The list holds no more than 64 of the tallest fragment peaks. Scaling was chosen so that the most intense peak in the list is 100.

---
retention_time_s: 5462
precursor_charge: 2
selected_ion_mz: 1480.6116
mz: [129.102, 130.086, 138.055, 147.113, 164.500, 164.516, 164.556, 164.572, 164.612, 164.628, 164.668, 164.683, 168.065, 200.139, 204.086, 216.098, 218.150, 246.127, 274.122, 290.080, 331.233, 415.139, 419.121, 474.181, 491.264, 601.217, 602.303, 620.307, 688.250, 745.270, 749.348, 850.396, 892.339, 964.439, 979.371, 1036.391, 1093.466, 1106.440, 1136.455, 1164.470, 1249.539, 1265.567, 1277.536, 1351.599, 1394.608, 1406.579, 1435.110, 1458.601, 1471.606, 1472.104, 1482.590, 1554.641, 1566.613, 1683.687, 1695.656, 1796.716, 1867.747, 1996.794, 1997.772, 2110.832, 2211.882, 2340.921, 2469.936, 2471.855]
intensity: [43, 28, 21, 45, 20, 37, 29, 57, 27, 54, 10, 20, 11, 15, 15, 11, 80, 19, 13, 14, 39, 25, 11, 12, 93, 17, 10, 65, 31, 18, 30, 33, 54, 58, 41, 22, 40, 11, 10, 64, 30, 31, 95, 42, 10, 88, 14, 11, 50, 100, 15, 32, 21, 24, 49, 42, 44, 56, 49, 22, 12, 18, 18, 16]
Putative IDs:
1. C(+39.99)DRWSGFSGGAIEC(+57.02)ETAENTEEC(+57.02)IAK (more likely than not)
Neutral mass: 2959.209 Da
Fragment assignments:
| m/z | ion |
|---|---|
| 147.113 | y1 |
| 218.150 | y2 |
| 331.233 | y3 |
| 491.264 | y4 |
| 620.307 | y5 |
| 749.348 | y6 |
| 850.396 | y7 |
| 964.439 | y8 |
| 1265.567 | y11 |
| 1394.608 | y12 |
| 1554.641 | y13 |
| 1683.687 | y14 |
| 1351.599 | y24++ |
| 415.139 | b3 |
| 601.217 | b4 |
| 688.250 | b5 |
| 745.270 | b6 |
| 892.339 | b7 |
| 979.371 | b8 |
| 1036.391 | b9 |
| 1277.536 | b12 |
| 1406.579 | b13 |
| 1566.613 | b14 |
| 1695.656 | b15 |
| 1796.716 | b16 |
| 1867.747 | b17 |
| 1996.794 | b18 |
| 2110.832 | b19 |
| 2211.882 | b20 |
| 1106.440 | b20++ |
| 2340.921 | b21 |
| 2469.936 | b22 |
| 129.102 | y1-H2O |
| 130.086 | y1-NH3 |
| 200.139 | y2-H2O |
| 602.303 | y5-H2O |
| 1249.539 | a12 |
| 1471.606 | precursor-H2O++ |
| 1472.104 | precursor-NH3++ |
| 216.098 | int(NT) |
| 246.127 | int(C(+57.02)I-CO) |
| 274.122 | int(C(+57.02)I) |
| 290.080 | int(EC(+57.02)) |
| 419.121 | int(EC(+57.02)E) |
| 474.181 | int(ENTE) |

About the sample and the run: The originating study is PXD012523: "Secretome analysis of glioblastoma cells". The sample was prepared from Homo sapiens. The sample: strain: LN308 glioblastoma cell line; material: conditioned medium (secretome); medium: serum-free DMEM; extract: ethanol-precipitated proteins, tryptic digest. Protein cleavage by trypsin. Instrument: Q Exactive (fragmentation by HCD).